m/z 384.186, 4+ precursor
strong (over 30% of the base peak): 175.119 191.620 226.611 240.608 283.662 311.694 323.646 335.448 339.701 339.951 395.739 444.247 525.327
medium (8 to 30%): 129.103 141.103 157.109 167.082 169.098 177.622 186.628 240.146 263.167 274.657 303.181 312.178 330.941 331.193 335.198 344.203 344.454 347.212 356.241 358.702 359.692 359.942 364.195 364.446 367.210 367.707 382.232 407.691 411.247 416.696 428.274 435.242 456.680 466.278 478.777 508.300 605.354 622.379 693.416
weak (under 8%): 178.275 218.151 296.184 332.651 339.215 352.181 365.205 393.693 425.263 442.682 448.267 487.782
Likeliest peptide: RRS[+79.9663]PS[+79.9663]PAPPPRR
How sure: 99%
Neutral mass: 1532.715 Da
Peak identities: 175.119 (y1) | 428.274 (y3) | 525.327 (y4) | 263.167 (y4++) | 622.379 (y5) | 311.694 (y5++) | 693.416 (y6) | 347.212 (y6++) | 395.739 (y7++) | 352.181 (y9+++) | 157.109 (b2++) | 240.608 (b3++) | 456.680 (b7++) | 411.247 (y3-NH3) | 508.300 (y4-NH3) | 605.354 (y5-NH3) | 303.181 (y5-NH3++) | 478.777 (y9-H3PO4++) | 296.184 (b2-NH3) | 382.232 (b3-H3PO4) | 191.620 (b3-H3PO4++) | 240.146 (b4-H3PO4++) | 323.646 (b5-H3PO4++) | 407.691 (b7-H3PO4++) | 359.692 (precursor-H3PO4++++) | 141.103 (int. PA-CO) | 169.098 (int. PA) | 448.267 (int. PPPR) | 359.942 (precursor-H3PO4++++ iso1)

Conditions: Species listed for the study: Saccharomyces cerevisiae and Homo sapiens. The sample: extract: phosphopeptides (Fe(III)-IMAC enrichment). Measurements were performed with Orbitrap Fusion Lumos as the instrument.